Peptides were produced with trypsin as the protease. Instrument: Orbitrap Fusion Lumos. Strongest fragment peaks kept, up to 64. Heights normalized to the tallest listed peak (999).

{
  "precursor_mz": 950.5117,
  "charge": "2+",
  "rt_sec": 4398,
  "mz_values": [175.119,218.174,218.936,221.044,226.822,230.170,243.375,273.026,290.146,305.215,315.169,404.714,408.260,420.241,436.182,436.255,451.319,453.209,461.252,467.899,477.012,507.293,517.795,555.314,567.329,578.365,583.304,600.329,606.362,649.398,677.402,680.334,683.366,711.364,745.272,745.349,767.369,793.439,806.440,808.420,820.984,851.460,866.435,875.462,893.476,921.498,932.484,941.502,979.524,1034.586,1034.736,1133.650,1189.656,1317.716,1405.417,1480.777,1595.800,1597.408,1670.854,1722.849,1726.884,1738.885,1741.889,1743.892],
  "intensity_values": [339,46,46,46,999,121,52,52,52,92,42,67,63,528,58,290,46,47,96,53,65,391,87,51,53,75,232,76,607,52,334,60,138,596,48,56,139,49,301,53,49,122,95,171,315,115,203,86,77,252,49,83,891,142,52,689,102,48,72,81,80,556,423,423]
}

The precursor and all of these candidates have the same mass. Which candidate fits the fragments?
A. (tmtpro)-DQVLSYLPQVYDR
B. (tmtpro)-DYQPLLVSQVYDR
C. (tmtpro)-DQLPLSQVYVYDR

Option B: (tmtpro)-DYQPLLVSQVYDR. Tally of matched b and y ions: 6 for A, 17 for B and 5 for C.

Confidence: confident
Fragment matches: 175.119 is y1, 290.146 is y2, 453.209 is y3, 680.334 is y5, 767.369 is y6, 866.435 is y7, 979.524 is y8, 1189.656 is y10, 1317.716 is y11, 1480.777 is y12, 420.241 is b1, 583.304 is b2, 711.364 is b3, 808.420 is b4, 921.498 is b5, 1034.586 is b6, 1133.650 is b7, 436.182 is y3-NH3, 555.314 is a2, 683.366 is a3, 941.502 is prec-H2O++, 315.169 is internal-VSQ, 305.215 is cleaved tag